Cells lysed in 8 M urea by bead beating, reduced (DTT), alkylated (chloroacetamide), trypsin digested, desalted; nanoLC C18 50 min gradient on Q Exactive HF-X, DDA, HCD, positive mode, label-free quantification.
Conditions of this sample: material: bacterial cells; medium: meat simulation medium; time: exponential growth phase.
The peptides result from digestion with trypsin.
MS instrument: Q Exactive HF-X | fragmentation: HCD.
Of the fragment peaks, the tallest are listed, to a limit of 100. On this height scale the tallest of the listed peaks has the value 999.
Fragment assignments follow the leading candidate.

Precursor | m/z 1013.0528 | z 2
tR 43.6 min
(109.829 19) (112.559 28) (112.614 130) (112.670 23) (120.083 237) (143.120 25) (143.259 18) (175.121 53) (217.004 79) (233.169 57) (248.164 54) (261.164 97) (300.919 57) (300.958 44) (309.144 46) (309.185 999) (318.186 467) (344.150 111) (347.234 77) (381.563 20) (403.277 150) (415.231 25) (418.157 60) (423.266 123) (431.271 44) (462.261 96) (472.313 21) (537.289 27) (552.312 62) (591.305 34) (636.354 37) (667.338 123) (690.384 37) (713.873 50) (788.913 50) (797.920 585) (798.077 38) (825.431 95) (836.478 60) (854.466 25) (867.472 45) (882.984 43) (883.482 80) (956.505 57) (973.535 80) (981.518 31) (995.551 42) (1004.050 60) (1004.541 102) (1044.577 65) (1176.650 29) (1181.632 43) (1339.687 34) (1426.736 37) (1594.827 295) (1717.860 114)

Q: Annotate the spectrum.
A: y1 +R 175.121; y4 +QAY 537.289; y5 +V 636.354; y7 +SL 836.478; y8 +H 973.535; y9 +A 1044.577; y10 +H 1181.632; y13 +SGT 1426.736; y13^2 713.873; y15 +PA 1594.827; y15^2 797.920; y16^2 +I 854.466; y18^2 +FG 956.505; b2 +IF 261.164; b3 +G 318.186; b4 +I 431.271; b10 981.518; y15-H2O^2 788.913; a2 233.169; a4 403.277; precursor-H2O^2 1004.050; precursor-NH3^2 1004.541; imm F 120.083

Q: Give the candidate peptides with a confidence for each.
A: IFGIPASGTHAHSLVQAYR, 0.99

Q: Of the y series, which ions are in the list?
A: y1, y4, y5, y7, y8, y9, y10, y13, y15, y16 and y18.

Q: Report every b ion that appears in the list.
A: b2, b3, b4 and b10.

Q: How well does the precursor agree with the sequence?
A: The error is +15.7 ppm, given a calculated m/z of 1013.0369.

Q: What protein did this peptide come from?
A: Nicotinate phosphoribosyltransferase (CKN69_00225, A0A2R7ZXR6, Carnobacterium divergens), residues 194 to 212; the same sequence is also encoded elsewhere (other genes: 1).